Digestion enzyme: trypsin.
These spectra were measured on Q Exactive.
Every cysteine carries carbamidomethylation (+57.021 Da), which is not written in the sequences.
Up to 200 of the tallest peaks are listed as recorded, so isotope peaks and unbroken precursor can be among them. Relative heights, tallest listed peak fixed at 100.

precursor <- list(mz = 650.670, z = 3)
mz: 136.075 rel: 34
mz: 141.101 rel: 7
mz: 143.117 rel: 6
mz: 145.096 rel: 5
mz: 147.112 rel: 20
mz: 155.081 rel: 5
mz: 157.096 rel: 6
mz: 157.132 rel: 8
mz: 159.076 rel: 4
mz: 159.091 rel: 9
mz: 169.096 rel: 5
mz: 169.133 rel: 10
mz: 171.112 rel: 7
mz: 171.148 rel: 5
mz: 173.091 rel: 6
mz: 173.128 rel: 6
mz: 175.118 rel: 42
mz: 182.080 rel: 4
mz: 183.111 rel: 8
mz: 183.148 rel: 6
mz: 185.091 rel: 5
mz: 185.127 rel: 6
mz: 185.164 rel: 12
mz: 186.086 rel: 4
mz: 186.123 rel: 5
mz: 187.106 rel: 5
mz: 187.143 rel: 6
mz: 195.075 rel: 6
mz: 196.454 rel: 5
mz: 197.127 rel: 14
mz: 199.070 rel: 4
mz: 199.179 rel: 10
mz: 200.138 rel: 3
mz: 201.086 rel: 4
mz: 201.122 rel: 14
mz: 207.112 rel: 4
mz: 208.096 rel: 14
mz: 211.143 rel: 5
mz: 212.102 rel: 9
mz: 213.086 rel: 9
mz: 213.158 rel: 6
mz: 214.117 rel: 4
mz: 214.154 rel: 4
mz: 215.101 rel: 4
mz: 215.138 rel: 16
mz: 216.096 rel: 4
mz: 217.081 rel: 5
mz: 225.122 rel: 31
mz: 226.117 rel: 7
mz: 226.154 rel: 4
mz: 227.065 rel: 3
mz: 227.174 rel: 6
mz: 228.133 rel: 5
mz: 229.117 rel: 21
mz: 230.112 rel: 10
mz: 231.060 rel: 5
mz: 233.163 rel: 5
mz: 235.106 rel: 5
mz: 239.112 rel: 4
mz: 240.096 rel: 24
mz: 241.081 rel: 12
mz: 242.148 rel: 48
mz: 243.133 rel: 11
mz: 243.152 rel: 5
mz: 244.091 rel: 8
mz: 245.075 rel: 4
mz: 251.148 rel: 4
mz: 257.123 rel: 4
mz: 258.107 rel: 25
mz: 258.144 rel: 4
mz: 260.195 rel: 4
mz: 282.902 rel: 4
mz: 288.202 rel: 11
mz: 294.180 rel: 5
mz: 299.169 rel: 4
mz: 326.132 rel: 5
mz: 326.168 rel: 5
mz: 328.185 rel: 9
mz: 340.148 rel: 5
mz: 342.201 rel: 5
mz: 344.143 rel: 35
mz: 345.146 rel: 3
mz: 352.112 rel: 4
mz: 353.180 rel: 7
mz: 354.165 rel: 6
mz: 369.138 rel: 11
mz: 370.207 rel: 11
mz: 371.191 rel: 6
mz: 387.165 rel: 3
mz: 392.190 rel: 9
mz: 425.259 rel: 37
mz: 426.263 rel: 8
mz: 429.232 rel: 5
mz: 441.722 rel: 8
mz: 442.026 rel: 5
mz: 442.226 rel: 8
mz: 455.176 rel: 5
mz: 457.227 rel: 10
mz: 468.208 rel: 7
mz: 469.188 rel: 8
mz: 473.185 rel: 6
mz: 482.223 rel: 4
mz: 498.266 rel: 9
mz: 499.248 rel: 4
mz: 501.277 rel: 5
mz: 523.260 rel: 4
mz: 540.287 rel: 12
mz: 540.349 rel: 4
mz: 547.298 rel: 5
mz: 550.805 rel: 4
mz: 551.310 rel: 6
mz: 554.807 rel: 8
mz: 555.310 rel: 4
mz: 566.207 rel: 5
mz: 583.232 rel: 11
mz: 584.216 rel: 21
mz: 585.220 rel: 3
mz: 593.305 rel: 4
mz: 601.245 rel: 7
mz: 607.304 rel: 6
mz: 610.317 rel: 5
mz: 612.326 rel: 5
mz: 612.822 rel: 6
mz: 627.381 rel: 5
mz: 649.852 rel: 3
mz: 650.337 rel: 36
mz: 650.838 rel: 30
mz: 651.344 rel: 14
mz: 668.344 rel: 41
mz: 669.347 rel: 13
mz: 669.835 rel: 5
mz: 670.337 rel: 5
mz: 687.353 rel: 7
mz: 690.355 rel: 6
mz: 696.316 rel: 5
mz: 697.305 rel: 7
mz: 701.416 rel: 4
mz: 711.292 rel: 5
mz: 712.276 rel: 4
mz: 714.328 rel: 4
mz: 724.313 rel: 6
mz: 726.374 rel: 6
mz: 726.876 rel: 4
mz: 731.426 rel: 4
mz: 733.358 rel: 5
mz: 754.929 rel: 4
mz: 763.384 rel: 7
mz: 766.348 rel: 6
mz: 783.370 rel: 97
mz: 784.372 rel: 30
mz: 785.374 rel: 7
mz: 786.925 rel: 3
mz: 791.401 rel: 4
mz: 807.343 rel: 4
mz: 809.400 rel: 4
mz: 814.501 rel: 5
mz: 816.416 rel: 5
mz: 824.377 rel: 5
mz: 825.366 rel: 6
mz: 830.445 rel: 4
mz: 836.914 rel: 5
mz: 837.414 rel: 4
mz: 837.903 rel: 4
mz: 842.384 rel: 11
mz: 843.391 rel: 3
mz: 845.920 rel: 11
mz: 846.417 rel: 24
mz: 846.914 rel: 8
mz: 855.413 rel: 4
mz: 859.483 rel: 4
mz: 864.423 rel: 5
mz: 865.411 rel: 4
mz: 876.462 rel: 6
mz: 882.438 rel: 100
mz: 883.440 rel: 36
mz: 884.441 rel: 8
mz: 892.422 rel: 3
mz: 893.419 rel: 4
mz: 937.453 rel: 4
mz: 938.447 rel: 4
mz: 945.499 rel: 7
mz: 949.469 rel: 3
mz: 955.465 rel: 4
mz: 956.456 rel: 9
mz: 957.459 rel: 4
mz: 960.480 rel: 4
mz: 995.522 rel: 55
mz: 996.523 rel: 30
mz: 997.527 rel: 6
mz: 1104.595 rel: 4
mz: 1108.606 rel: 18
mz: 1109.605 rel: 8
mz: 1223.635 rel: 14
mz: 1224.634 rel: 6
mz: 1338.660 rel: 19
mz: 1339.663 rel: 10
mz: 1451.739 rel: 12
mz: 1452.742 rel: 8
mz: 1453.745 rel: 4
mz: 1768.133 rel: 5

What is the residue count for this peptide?
16 residues.

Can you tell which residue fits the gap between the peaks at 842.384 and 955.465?
The spacing of 113.081 matches leucine or isoleucine (L/I), whose residue mass is 113.084.

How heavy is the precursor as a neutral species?
From (m/z − 1.00728) × 3 we get 1948.988 Da.

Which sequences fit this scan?
LQQELDDLLVDQDHLR
Posterior probability: 99%

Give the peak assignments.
{"175.118": "y1+", "288.202": "y2+", "425.259": "y3+", "540.287": "y4+", "668.344": "y5+", "783.370": "y6+", "392.190": "y6++", "882.438": "y7+", "441.722": "y7++", "995.522": "y8+", "498.266": "y8++", "1108.606": "y9+", "554.807": "y9++", "1223.635": "y10+", "1338.660": "y11+", "669.835": "y11++", "1451.739": "y12+", "726.374": "y12++", "242.148": "b2+", "370.207": "b3+", "499.248": "b4+", "612.326": "b5+", "842.384": "b7+", "955.465": "b8+", "523.260": "y4-NH3+", "766.348": "y6-NH3+", "864.423": "y7-H2O+", "865.411": "y7-NH3+", "845.920": "y14-H2O++", "846.417": "y14-NH3++", "225.122": "b2-NH3+", "353.180": "b3-NH3+", "482.223": "b4-NH3+", "824.377": "b7-H2O+", "825.366": "b7-NH3+", "937.453": "b8-H2O+", "938.447": "b8-NH3+", "214.154": "a2+", "185.164": "int(LV-CO)", "187.106": "int(VD-CO)", "199.179": "int(LL-CO)", "201.122": "int(LD-CO)", "213.158": "int(LV)", "215.101": "int(VD)", "215.138": "int(EL-CO)", "216.096": "int(DQ-CO)", "227.174": "int(LL)", "229.117": "int(LD)", "230.112": "int(QE-CO)", "231.060": "int(DD)", "240.096": "int(QE-H2O)", "243.133": "int(EL)", "244.091": "int(DQ)", "251.148": "int(HL)", "257.123": "int(QQ)", "258.107": "int(QE)", "328.185": "int(LVD)", "342.201": "int(DLL)", "344.143": "int(LDD)", "371.191": "int(QEL)", "457.227": "int(LDDL)", "473.185": "int(ELDD)", "243.152": "b2+ isotope", "345.146": "int(LDD) isotope", "426.263": "y3+ isotope", "442.226": "y7++ isotope", "555.310": "y9++ isotope", "669.347": "y5+ isotope", "670.337": "y11++ isotope", "726.876": "y12++ isotope", "784.372": "y6+ isotope", "785.374": "y6+ 2nd isotope", "843.391": "b7+ isotope", "846.914": "y14-NH3++ isotope", "883.440": "y7+ isotope", "884.441": "y7+ 2nd isotope", "996.523": "y8+ isotope", "997.527": "y8+ 2nd isotope", "1109.605": "y9+ isotope", "1224.634": "y10+ isotope", "1339.663": "y11+ isotope", "1452.742": "y12+ isotope", "1453.745": "y12+ 2nd isotope"}